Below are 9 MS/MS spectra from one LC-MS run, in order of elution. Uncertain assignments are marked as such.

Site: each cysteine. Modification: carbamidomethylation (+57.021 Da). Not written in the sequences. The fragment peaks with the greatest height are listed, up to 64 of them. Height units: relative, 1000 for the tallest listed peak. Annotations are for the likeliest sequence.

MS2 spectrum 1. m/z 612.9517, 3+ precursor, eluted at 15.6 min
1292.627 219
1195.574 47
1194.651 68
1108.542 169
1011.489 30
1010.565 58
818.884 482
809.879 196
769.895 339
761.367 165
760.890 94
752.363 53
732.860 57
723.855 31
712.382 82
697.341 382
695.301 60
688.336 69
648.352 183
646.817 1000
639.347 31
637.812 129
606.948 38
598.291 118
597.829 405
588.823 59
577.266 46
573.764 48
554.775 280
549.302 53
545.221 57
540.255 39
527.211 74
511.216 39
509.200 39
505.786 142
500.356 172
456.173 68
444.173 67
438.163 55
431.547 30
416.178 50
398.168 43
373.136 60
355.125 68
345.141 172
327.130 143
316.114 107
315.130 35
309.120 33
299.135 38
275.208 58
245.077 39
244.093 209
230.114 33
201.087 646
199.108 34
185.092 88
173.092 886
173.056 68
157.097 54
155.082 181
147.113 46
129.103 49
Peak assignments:
- 646.817: y11++
- 173.092: a2
- 201.087: b2
- 818.884: y15++
- 597.829: y11-H3PO4++
- 697.341: y12++
- 769.895: y15-H3PO4++
- 554.775: y9++
- 1292.627: y11
- 244.093: internal NE
- 809.879: y15-H2O++
- 648.352: y12-H3PO4++
- 345.141: a4
- 500.356: y4
- 1108.542: y9
- 761.367: y14++
- 505.786: y9-H3PO4++
- 637.812: y11-H2O++
- 598.291: y10++
- 316.114: b3
- 185.092: internal PS
- 712.382: y14-H3PO4++
- 527.211: b6-H2O
- 688.336: y12-H2O++
- 173.056: internal DG
- 1194.651: y11-H3PO4
- 355.125: b4-H2O
- 444.173: b5
- 373.136: b4
- 275.208: y2
- 1010.565: y9-H3PO4
- 545.221: b6
- 732.860: y13++
- 157.097: internal PS-CO
- 752.363: y14-H2O++
- 549.302: y10-H3PO4++
- 416.178: a5
- 129.103: y1-H2O
- 1195.574: y10
- 147.113: y1
- 245.077: internal ED
- 299.135: internal PSN
- 606.948: p-H2O+++
- 199.108: internal TP
- 230.114: internal GAT
- 723.855: y13-H2O++
- 1011.489: y8
Match: AEDGATPSPSNET[Phospho]PKKK [fairly high]; AEDGATPSPS[Phospho]NETPKKK [very low]
Positional isomers that this scan does not fully resolve.
Formula: C73H122N21O32P
Monoisotopic mass: 1835.8302 Da
Precursor mass error: +1.6 ppm
Bond coverage: 11 of 16

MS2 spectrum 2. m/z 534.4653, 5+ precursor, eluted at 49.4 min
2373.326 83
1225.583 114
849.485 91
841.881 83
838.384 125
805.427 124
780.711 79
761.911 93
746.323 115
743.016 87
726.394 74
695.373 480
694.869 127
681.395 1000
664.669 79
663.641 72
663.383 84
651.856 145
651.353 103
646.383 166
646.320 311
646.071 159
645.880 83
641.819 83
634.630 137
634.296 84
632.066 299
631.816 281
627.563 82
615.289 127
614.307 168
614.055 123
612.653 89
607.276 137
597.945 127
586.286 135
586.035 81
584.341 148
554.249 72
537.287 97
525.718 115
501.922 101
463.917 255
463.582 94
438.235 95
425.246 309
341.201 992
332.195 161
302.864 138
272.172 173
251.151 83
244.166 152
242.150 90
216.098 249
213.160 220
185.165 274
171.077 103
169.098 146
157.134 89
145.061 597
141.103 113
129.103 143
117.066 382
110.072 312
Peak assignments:
- 681.395: y6
- 341.201: y6++
- 145.061: b2
- 117.066: a2
- 110.072: H immonium
- 425.246: y8++
- 216.098: b3
- 332.195: y6-H2O++
- 244.166: y2
- 584.341: y5
- 169.098: internal PA
- 129.103: y1-H2O
- 607.276: b17+++
- 805.427: y15++
- 141.103: internal PA-CO
- 537.287: y15+++
- 438.235: internal PPDK
- 761.911: y14++
- 849.485: y8
- 242.150: internal QL
- 612.653: y17+++
- 743.016: y20+++
- 663.383: y6-H2O
- 841.881: b16++
- 251.151: internal LH
- 780.711: y21+++
- 726.394: y13++
Match: SGAILHSS[Phospho]PESASHQLHPAPPDKPK [medium]; SGAILHS[Phospho]SPESASHQLHPAPPDKPK [very low]
Positional isomers that this scan does not fully resolve.

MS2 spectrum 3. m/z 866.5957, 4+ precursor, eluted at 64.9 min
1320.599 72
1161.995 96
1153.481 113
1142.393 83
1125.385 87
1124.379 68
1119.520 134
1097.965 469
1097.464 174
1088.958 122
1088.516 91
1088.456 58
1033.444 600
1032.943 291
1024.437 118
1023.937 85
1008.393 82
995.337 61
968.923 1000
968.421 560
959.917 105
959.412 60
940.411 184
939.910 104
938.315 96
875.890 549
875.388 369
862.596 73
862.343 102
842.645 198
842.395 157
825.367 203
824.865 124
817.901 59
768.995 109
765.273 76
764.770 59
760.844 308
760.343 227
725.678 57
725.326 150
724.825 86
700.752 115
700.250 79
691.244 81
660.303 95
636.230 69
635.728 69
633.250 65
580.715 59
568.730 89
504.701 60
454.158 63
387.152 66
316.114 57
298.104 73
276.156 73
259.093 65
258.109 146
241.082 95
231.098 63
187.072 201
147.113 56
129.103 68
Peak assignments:
- 968.923: y18++ isotope
- 1033.444: y19++ isotope
- 968.421: y18++
- 875.890: y16++ isotope
- 875.388: y16++
- 760.844: y14++ isotope
- 1032.943: y19++
- 760.343: y14++
- 825.367: y15++ isotope
- 187.072: b2
- 940.411: y17++ isotope
- 1097.464: y20++
- 725.326: y13++ isotope
- 258.109: internal AEG
- 1119.520: y10
- 824.865: y15++
- 1088.958: y20-NH3++
- 1024.437: y19-NH3++
- 700.752: b12++ isotope
- 959.917: y18-H2O++ isotope
- 939.910: y17++
- 862.343: p-NH3++++
- 938.315: b8-H2O
- 660.303: y12++
- 1125.385: b10-H2O isotope
- 724.825: y13++
- 1023.937: y19-H2O++
- 1142.393: b10
- 691.244: b12-H2O++
- 700.250: b12++
- 765.273: b13++ isotope
- 862.596: p-NH3++++ isotope
- 298.104: internal EEG-H2O
- 276.156: y2
- 636.230: b11++ isotope
- 635.728: b11++
- 1124.379: b10-H2O
- 129.103: y1-H2O
- 387.152: internal EQE
- 995.337: b9-H2O
- 959.412: y18-H2O++
- 764.770: b13++
- 1088.456: y20-H2O++
- 316.114: internal EEG
- 147.113: y1
Match: EGSS[Phospho]EKEEGEQEEGETEAEAEGEEAEAKEEK [low]; EGS[Phospho]SEKEEGEQEEGETEAEAEGEEAEAKEEK [low]
Positional isomers that this scan does not fully resolve.

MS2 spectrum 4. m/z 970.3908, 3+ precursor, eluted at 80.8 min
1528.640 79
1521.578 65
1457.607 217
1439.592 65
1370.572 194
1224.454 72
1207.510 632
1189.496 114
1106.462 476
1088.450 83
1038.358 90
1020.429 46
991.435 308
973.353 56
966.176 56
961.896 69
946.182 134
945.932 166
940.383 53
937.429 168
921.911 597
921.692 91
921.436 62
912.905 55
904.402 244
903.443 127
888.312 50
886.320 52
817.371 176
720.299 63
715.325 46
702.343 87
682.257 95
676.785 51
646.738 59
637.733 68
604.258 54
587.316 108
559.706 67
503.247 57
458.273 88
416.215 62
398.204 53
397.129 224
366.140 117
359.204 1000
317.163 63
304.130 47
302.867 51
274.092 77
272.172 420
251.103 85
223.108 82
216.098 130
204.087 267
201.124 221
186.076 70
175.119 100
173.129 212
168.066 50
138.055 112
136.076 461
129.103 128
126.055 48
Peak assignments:
- 359.204: y3
- 1207.510: y11
- 1106.462: y10
- 136.076: Y immonium
- 272.172: y2
- 991.435: y9
- 904.402: y8
- 201.124: b2
- 1457.607: y13
- 173.129: a2
- 1370.572: y12
- 817.371: y7
- 216.098: internal SQ
- 1189.496: y11-H2O
- 587.316: y5
- 175.119: y1
- 458.273: y4
- 702.343: y6
- 251.103: internal SY
- 1088.450: y10-H2O
- 223.108: internal SY-CO
- 1528.640: y14
- 1521.578: b15-H2O
- 1439.592: y13-H2O
- 720.299: y13-H2O++
- 416.215: b4
- 503.247: b5
- 973.353: b9
- 604.258: y11++
- 398.204: b4-H2O
- 886.320: b8
- 676.785: y12-H2O++
Match: SISQSS[Phospho]TDSYSSAASYTDSSDDEVSPR [low]; SISQSST[Phospho]DSYSSAASYTDSSDDEVSPR [very low]; SISQSSTDS[Phospho]YSSAASYTDSSDDEVSPR [very low]; SISQS[Phospho]STDSYSSAASYTDSSDDEVSPR [very low]
Positional isomers that this scan does not fully resolve.

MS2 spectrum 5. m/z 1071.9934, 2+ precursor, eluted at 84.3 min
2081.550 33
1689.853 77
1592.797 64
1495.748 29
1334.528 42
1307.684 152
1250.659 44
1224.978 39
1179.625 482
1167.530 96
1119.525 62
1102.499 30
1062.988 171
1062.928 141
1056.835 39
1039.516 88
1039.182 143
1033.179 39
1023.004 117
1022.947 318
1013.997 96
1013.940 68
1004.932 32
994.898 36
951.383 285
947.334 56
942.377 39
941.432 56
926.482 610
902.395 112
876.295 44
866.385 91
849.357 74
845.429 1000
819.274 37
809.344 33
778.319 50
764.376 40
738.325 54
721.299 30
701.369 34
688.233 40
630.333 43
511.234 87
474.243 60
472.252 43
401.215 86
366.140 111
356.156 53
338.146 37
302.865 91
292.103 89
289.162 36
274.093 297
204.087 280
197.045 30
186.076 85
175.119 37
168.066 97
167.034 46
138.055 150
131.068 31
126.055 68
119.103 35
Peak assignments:
- 845.429: y21++
- 926.482: y12
- 1179.625: y15
- 1062.988: p-H2O++
- 1307.684: y17
- 1023.004: p-H3PO4++
- 866.385: b10-H3PO4
- 511.234: internal PPGMGA
- 1689.853: y21
- 1592.797: y20
- 1119.525: b13-H3PO4
- 474.243: y6
- 947.334: b10-NH3
- 738.325: b8-H3PO4
- 356.156: b4-H3PO4
- 876.295: b9-NH3
- 1250.659: y16
- 630.333: y8
- 688.233: b7-NH3
- 819.274: b8-NH3
- 175.119: y1
- 289.162: y3
- 701.369: y9
- 1495.748: y19
Match: QSGT[Phospho]PPGMGAPGVPGAAGVGGAGGR [medium]; QS[Phospho]GTPPGMGAPGVPGAAGVGGAGGR [very low]
Positional isomers that this scan does not fully resolve.

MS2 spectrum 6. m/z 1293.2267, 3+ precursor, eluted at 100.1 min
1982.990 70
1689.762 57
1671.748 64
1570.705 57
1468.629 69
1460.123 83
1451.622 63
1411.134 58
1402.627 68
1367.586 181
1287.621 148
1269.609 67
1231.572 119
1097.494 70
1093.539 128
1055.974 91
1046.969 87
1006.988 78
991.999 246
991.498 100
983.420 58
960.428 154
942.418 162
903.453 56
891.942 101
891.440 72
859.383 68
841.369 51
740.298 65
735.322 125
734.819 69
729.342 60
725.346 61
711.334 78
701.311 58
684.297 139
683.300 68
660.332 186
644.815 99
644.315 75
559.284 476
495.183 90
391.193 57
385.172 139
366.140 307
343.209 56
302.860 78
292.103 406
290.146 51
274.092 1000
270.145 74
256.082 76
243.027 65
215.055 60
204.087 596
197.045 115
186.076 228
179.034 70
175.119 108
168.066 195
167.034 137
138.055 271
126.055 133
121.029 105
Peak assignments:
- 559.284: y5
- 660.332: y6
- 1367.586: y13
- 942.418: b11-H2O
- 960.428: b11
- 385.172: internal PATD
- 684.297: y13++
- 175.119: y1
- 1046.969: y21-NH3++
- 270.145: internal ATP
- 734.819: y14++
- 1468.629: y14
- 683.300: b8-H2O
- 859.383: b10
- 1269.609: y13-H3PO4
- 983.420: y9
- 701.311: b8
- 391.193: y3
- 290.146: y2
- 841.369: b10-H2O
Match: SATPATDGSATPATDGSVT[Phospho]PATDGSITPATDGS[Phospho]VTPATDR [very low]; SATPATDGSATPATDGSVT[Phospho]PATDGSITPAT[Phospho]DGSVTPATDR [very low]; SATPATDGSATPATDGS[Phospho]VTPATDGSITPATDGS[Phospho]VTPATDR [very low]; SATPATDGSATPAT[Phospho]DGSVTPATDGSITPATDGS[Phospho]VTPATDR [very low]
Positional isomers that this scan does not fully resolve.

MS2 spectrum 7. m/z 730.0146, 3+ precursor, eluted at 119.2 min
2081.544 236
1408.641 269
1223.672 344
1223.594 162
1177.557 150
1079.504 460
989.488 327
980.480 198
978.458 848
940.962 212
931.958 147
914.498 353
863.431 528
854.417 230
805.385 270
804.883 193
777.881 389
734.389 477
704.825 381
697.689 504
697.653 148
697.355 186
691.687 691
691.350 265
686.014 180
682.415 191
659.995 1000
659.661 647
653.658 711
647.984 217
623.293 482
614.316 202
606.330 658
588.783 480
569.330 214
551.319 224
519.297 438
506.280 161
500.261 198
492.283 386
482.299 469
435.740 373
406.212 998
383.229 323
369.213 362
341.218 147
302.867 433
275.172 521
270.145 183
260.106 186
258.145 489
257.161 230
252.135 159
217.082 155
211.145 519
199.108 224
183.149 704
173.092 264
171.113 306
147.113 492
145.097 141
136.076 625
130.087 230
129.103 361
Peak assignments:
- 406.212: y3
- 978.458: y8
- 183.149: a2
- 606.330: y5
- 136.076: Y immonium
- 863.431: y7
- 275.172: y2
- 211.145: b2
- 147.113: y1
- 258.145: y2-NH3
- 623.293: y11-H3PO4++
- 588.783: y10++
- 734.389: y6
- 482.299: b5
- 1079.504: y9
- 519.297: y4
- 704.825: y12-H3PO4++
- 369.213: internal PTAV
- 129.103: y1-H2O
- 914.498: b9-H3PO4
- 383.229: b4
- 171.113: internal AV
- 805.385: y14-H3PO4++ isotope
- 1408.641: y12-H3PO4
- 173.092: internal TA
- 257.161: y2-H2O
- 854.417: y15-H3PO4++
- 130.087: y1-NH3
- 551.319: b6-H2O
- 199.108: internal PT
- 569.330: b6
- 804.883: y14-H3PO4++
- 682.415: b7
- 697.355: p-H3PO4+++
- 260.106: internal MQ
- 270.145: internal PTA
- 252.135: internal PTA-H2O
- 217.082: internal TD
- 145.097: internal TA-CO
Match: LPTAVSLYS[Phospho]PTDEQSIMQK [high]
Formula: C92H151N22O35PS
Monoisotopic mass: 2187.0171 Da
Precursor mass error: +2.2 ppm
Bond coverage: 15 of 18

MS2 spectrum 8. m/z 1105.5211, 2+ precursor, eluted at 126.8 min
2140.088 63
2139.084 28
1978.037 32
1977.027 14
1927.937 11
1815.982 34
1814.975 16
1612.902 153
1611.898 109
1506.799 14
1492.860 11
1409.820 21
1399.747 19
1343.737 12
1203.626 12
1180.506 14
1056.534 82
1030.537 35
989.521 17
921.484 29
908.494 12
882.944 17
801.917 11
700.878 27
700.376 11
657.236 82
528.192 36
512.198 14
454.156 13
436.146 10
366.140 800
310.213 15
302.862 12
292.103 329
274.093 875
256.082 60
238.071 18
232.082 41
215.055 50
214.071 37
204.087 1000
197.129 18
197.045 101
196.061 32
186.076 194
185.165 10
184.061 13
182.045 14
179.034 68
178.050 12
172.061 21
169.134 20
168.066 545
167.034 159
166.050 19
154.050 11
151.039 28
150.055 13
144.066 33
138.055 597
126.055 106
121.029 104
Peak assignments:
- 1056.534: p-H3PO4++
- 1030.537: y9
- 921.484: y16++
- 1180.506: b10
- 1506.799: y13
- 1343.737: y12
Match: S[Phospho]NSPTHYSLLPSLQMDALR [low]

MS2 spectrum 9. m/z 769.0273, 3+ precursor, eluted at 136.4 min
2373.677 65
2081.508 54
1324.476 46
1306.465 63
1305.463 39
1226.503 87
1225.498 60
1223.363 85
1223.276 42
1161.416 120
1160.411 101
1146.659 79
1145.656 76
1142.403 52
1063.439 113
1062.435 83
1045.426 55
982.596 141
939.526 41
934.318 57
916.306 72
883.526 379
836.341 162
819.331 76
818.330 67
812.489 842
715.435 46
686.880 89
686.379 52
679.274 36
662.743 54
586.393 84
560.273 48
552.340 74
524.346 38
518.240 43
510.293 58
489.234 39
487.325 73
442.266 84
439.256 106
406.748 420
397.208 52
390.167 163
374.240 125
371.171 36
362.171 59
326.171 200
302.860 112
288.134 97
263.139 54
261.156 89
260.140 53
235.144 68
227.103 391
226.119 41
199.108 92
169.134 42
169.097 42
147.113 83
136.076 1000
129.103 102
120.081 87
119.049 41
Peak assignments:
- 136.076: Y immonium
- 812.489: y7
- 406.748: y7++
- 227.103: internal PE
- 883.526: y8
- 326.171: internal PEV
- 390.167: internal PEY
- 836.341: b7-H3PO4
- 982.596: y9
- 374.240: y3
- 1161.416: b9 isotope
- 439.256: internal PEVI
- 129.103: y1-H2O
- 1160.411: b9
- 288.134: b2
- 199.108: internal TP
- 261.156: y2
- 1226.503: b10-H3PO4 isotope
- 120.081: F immonium
- 586.393: y5
- 442.266: y8++
- 147.113: y1
- 1062.435: b9-H3PO4
- 1146.659: y10 isotope
- 1145.656: y10
- 552.340: internal PEVIL
- 487.325: y4
- 916.306: b7-H2O
- 235.144: internal YV-CO
- 1306.465: b10-H2O isotope
- 1225.498: b10-H3PO4
- 934.318: b7
- 263.139: internal YV
- 260.140: a2
- 1142.403: b9-H2O
- 397.208: internal VAPE
- 686.379: y12++
- 560.273: internal PEYVA
- 715.435: y6
- 518.240: b4-H3PO4
- 169.097: internal AP
- 1305.463: b10-H2O
- 489.234: internal PEYV
- 371.171: b3-H3PO4
Match: TWT[Phospho]FCGTPEYVAPEVILNK [medium]; TWTFCGT[Phospho]PEYVAPEVILNK [very low]
Positional isomers that this scan does not fully resolve.

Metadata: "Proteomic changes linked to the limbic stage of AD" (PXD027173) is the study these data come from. Source species: Homo sapiens. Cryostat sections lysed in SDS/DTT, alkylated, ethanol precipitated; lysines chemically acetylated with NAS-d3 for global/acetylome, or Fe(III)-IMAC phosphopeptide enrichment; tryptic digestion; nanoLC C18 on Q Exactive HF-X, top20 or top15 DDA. Recorded for this sample: material: brain tissue, entorhinal cortex; clinical group: Alzheimer's disease (Braak stage III-IV); extract: Fe(III)-IMAC phosphopeptide enrichment. The protein sample was treated with trypsin for digestion. MS/MS fragmentation: HCD.